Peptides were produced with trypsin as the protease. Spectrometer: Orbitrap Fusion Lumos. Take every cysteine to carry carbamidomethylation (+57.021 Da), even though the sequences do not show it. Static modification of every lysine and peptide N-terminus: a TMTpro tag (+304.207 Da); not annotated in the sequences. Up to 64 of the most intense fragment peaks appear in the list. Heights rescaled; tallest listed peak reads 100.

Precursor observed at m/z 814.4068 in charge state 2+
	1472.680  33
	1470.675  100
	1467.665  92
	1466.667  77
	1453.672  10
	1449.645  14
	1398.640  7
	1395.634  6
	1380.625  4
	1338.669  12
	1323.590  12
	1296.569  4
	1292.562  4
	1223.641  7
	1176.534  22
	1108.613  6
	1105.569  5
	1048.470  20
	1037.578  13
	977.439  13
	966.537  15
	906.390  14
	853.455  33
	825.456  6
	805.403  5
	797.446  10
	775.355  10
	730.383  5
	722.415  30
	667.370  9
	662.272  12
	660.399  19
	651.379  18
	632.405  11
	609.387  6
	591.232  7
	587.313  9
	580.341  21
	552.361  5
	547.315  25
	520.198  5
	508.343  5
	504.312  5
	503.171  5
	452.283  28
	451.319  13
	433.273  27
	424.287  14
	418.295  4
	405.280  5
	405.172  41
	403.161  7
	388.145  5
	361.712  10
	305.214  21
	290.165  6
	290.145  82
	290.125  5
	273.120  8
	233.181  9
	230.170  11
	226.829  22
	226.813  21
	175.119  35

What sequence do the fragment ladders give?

Precursor at m/z 814.4068 and 2+, hence neutral mass 1626.799 Da.

Beginning at water plus a proton (19.018), read the y ions from the C-terminus:
y1 175.119: +156.101 = R
y2 290.145: +115.026 = D
y3 405.172: +115.027 = D
y4 520.198: +115.026 = D
y5 591.232: +71.034 = A
y6 662.272: +71.040 = A
y7 775.355: +113.083 = L/I
y8 906.390: +131.035 = M
y9 977.439: +71.049 = A
y10 1048.470: +71.031 = A
y11 1176.534: +128.064 = Q
Gap between the last y ion and the whole peptide (MH+): 451.27 = F with the terminal +304.21

b-ion ladder, read starting at the N-terminus, from a single proton (1.007):
b1 452.283: +451.276 = F with the terminal +304.21
b2 580.341: +128.058 = Q
b3 651.379: +71.038 = A
b4 722.415: +71.036 = A
b5 853.455: +131.040 = M
b6 966.537: +113.082 = L/I
b7 1037.578: +71.041 = A
b8 1108.613: +71.035 = A
b9 1223.641: +115.028 = D
b10 1338.669: +115.028 = D
From the last b ion up to MH+ less water: 271.13 = a gap that fits D + R (order open)

FQAAMLAADDDR is the matched peptide, and its calculated mass is 1626.800 Da. The steps do not tell L from I, so the letters chosen there are not shown by the ladders.

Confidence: 0.99
Explained peaks:
mz,ion
175.119,y1+
290.145,y2+
405.172,y3+
520.198,y4+
591.232,y5+
662.272,y6+
775.355,y7+
906.390,y8+
977.439,y9+
1048.470,y10+
1176.534,y11+
452.283,b1+
580.341,b2+
651.379,b3+
722.415,b4+
853.455,b5+
966.537,b6+
1037.578,b7+
1108.613,b8+
1223.641,b9+
1338.669,b10+
273.120,y2-NH3+
388.145,y3-NH3+
503.171,y4-NH3+
424.287,a1+
825.456,a5+
805.403,precursor-H2O++
305.214,cleaved tag